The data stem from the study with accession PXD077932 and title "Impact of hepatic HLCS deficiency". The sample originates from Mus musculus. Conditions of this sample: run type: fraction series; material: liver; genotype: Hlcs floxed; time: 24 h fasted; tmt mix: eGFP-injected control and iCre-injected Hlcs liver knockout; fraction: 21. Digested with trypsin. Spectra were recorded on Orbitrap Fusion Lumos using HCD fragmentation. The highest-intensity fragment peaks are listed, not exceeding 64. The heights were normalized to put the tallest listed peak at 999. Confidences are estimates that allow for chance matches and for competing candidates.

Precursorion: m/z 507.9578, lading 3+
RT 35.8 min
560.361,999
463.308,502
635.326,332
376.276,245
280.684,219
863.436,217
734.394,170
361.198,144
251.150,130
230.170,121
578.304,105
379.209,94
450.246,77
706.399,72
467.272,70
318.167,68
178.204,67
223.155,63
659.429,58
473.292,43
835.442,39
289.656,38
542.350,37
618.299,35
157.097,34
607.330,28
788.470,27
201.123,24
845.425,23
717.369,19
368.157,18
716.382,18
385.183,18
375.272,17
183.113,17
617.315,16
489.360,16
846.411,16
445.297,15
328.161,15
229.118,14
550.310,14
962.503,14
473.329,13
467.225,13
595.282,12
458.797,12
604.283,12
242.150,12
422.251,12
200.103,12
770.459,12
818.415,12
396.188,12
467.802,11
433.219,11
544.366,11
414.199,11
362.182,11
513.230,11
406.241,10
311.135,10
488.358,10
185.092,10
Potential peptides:
1) HLQAQGVEVPSK[TMT6plex] [very strong, 99%]
Precursor error: +0.1 ppm | Explained intensity: 91% | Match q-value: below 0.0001 | Protein match: Eukaryotic translation initiation factor 5B (Eif5b, Q05D44) | Organism: Mus musculus | Measured neutral mass: 1520.852 Da | Residues the ladder does not order: H1-L2
Labelled peaks:
376.276 → y1
463.308 → y2
560.361 → y3
280.684 → y3++
659.429 → y4
788.470 → y5
251.150 → b2
379.209 → b3
450.246 → b4
578.304 → b5
289.656 → b5++
635.326 → b6
318.167 → b6++
734.394 → b7
863.436 → b8
962.503 → b9
445.297 → y2-H2O
542.350 → y3-H2O
770.459 → y5-H2O
361.198 → b3-H2O
362.182 → b3-NH3
433.219 → b4-NH3
617.315 → b6-H2O
618.299 → b6-NH3
716.382 → b7-H2O
717.369 → b7-NH3
845.425 → b8-H2O
846.411 → b8-NH3
223.155 → a2
422.251 → a4
550.310 → a5
607.330 → a6
706.399 → a7
835.442 → a8
157.097 → int. GV
185.092 → int. PS
200.103 → int. QA
201.123 → int. VE-CO
229.118 → int. VE
242.150 → int. LQ
328.161 → int. QAQ
385.183 → int. QAQG
414.199 → int. QGVE
230.170 → cleaved tag